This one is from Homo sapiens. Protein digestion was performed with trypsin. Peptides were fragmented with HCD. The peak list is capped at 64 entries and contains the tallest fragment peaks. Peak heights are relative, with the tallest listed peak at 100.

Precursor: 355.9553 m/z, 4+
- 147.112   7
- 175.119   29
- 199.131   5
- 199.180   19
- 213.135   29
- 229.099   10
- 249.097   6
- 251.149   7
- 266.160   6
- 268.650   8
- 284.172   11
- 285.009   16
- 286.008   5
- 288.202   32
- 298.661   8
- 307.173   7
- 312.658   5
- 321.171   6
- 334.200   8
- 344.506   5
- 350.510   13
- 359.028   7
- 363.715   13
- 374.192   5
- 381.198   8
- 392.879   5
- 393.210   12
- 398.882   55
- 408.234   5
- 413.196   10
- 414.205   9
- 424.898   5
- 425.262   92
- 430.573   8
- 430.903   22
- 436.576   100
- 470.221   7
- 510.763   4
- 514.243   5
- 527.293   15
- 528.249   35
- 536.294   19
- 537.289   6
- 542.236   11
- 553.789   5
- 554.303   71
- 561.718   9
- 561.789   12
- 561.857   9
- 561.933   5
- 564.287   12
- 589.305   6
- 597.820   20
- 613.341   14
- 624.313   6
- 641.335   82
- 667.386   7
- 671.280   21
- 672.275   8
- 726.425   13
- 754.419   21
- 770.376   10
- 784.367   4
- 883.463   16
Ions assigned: 175.119 is y1; 288.202 is y2; 425.262 is y3; 213.135 is y3(2+); 554.303 is y4; 667.386 is y5; 334.200 is y5(2+); 597.820 is y10(2+); 398.882 is y10(3+); 436.576 is y11(3+); 754.419 is b7; 408.234 is y3-17; 536.294 is y4-18; 268.650 is y4-18(2+); 553.789 is y9-17(2+); 589.305 is y10-17(2+); 199.180 is a2; 726.425 is a7; 251.149 is internal HL; 414.205 is internal ARGE
Best hit: ILARGENLEHLR - almost certain
Formula: C61H105N21O18
Precursor error: -1.8 ppm
Species: Homo sapiens
Order not shown by the fragments: A3-N7